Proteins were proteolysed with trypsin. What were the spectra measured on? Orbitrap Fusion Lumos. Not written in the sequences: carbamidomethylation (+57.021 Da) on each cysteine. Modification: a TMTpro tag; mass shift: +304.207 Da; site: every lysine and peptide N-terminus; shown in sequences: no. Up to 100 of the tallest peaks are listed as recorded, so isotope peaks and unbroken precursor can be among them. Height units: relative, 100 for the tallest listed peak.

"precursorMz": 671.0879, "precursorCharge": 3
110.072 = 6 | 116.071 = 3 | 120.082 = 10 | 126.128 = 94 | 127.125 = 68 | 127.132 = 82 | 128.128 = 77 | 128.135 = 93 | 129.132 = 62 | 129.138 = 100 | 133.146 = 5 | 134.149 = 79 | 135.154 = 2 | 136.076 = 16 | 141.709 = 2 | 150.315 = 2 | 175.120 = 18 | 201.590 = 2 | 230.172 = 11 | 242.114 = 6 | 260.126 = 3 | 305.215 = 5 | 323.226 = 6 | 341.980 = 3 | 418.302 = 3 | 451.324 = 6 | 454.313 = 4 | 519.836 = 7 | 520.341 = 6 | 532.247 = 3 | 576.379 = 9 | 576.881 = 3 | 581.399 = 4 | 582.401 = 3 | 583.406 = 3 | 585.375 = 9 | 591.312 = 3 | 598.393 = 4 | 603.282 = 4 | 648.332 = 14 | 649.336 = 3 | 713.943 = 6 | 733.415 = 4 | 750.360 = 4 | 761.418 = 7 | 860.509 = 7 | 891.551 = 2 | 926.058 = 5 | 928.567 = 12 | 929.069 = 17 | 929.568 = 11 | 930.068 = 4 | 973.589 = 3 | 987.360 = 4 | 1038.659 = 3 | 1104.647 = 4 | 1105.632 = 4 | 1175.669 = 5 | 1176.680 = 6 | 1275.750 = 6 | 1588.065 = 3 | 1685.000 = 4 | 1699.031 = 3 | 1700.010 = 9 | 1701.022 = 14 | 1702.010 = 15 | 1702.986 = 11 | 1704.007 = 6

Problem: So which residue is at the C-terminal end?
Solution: Arginine, symbol R.

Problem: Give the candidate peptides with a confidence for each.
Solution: KVAMLFQPTVLR (confidence 0.99)

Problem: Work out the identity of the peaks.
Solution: 120.08: F immonium, 126.13: tag reporter, 127.13: tag reporter, 127.13: tag reporter, 128.13: tag reporter, 128.14: tag reporter, 129.13: tag reporter, 129.14: tag reporter, 133.15: tag reporter, 134.15: tag reporter, 135.15: tag reporter, 175.12: y(1), 305.22: whole tag, 454.31: b(3)^2+, 519.84: b(4)^2+, 520.34: b(4)^2+ isotope, 576.38: b(5)^2+, 576.88: b(5)^2+ isotope, 585.38: y(5), 713.94: b(7)^2+, 860.51: y(7), 973.59: y(8), 1038.66: b(4), 1175.67: y(10), 1176.68: y(10) isotope

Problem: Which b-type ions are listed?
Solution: b3, b4, b5 and b7.

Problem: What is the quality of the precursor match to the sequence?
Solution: The computed m/z is 671.0842; the error is therefore +5.4 ppm.